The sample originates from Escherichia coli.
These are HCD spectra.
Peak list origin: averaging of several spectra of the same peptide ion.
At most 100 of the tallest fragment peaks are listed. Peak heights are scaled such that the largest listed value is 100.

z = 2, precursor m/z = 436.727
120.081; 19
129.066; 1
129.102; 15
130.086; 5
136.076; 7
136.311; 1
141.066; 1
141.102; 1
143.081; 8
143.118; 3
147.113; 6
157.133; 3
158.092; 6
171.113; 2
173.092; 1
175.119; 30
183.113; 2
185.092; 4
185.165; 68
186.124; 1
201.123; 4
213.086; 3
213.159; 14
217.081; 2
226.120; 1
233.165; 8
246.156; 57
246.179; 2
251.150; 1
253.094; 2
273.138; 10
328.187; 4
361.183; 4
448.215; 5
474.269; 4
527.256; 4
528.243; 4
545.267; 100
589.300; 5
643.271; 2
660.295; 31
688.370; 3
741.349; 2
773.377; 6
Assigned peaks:
| m/z | ion |
|---|---|
| 158.092 | y1-NH3 |
| 175.119 | y1 |
| 185.092 | int(PS) |
| 185.165 | a2 |
| 213.086 | int(DP) |
| 213.159 | b2 |
| 246.156 | y2 |
| 273.138 | y5^2 |
| 328.187 | b3 |
| 361.183 | y3 |
| 448.215 | y4 |
| 527.256 | y5-H2O |
| 528.243 | y5-NH3 |
| 545.267 | y5 |
| 643.271 | y6-NH3 |
| 660.295 | y6 |
| 773.377 | y7 |
Best match: VIDPSDAR
P(correct): 0.99
Modified residues: none; Intensity explained: 76%; Protein match: Endoglucanase (bcsZ, P37651); Location: 42-49; Taxon: Escherichia coli; Residues whose order the peaks leave open: none